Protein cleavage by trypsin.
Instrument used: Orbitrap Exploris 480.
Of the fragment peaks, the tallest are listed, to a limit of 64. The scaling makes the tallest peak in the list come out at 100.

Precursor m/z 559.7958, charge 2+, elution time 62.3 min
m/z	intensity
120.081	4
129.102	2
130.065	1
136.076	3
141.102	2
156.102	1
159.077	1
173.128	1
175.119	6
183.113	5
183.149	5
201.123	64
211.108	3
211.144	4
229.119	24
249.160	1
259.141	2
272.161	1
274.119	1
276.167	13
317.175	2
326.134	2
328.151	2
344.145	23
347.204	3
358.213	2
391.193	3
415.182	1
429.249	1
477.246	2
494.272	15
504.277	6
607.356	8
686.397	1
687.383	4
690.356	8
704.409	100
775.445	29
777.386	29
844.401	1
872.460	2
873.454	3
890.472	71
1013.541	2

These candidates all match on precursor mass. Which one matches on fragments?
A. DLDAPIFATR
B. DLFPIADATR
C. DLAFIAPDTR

Option A: DLDAPIFATR. Matching the b and y ions to the spectrum gives 11 for A, 5 for B and 5 for C.

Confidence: firm
Fragment ions: F immonium = 120.081, y1 = 175.119, internal PI-CO = 183.149, a2 = 201.123, b2-H2O = 211.108, internal PI = 211.144, b2 = 229.119, y2-NH3 = 259.141, y2 = 276.167, b3-H2O = 326.134, b3 = 344.145, y3 = 347.204, internal PIF = 358.213, b4 = 415.182, internal APIF = 429.249, y4-NH3 = 477.246, y4 = 494.272, y5 = 607.356, y6-H2O = 686.397, y6-NH3 = 687.383, y6 = 704.409, y7 = 775.445, y8-H2O = 872.460, y8-NH3 = 873.454, y8 = 890.472